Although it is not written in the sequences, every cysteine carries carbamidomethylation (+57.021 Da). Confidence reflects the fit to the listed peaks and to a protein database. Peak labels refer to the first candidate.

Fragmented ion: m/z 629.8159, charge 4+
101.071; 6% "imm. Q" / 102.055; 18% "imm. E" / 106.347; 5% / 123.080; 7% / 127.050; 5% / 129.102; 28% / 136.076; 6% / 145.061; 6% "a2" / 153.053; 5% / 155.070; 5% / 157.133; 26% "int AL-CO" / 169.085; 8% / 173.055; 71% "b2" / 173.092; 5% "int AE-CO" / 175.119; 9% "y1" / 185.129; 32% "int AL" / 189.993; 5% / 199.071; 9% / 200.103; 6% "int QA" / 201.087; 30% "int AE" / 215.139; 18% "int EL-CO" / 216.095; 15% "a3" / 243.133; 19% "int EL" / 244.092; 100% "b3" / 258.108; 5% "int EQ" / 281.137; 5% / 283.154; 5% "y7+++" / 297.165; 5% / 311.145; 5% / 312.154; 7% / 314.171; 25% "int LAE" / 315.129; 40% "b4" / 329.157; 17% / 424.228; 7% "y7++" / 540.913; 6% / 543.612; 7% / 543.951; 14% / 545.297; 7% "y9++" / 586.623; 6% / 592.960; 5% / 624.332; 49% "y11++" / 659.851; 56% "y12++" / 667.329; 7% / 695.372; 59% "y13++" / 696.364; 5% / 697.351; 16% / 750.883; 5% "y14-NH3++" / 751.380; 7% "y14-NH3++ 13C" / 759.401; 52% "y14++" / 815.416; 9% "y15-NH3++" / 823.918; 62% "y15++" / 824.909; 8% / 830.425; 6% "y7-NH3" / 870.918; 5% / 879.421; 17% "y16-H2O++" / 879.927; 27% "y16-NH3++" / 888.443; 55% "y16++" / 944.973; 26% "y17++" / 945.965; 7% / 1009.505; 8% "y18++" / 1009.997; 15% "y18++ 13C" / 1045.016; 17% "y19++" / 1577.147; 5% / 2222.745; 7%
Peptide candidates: {"DGAALAELEEQAASANKPNFRGTR": "confident"}
Modifications: none | Chemical formula: C105H170N34O38 | Precursor mass error: -2.8 ppm | Share of listed intensity explained: 81% | Protein's organism: Homo sapiens | Precursor neutral mass: 2515.234 Da

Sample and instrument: Sample from Homo sapiens. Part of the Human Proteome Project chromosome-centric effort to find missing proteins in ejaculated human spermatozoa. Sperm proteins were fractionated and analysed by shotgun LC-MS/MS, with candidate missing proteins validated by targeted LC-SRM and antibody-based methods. Sample details: material: ejaculated spermatozoa. MS/MS fragmentation: HCD.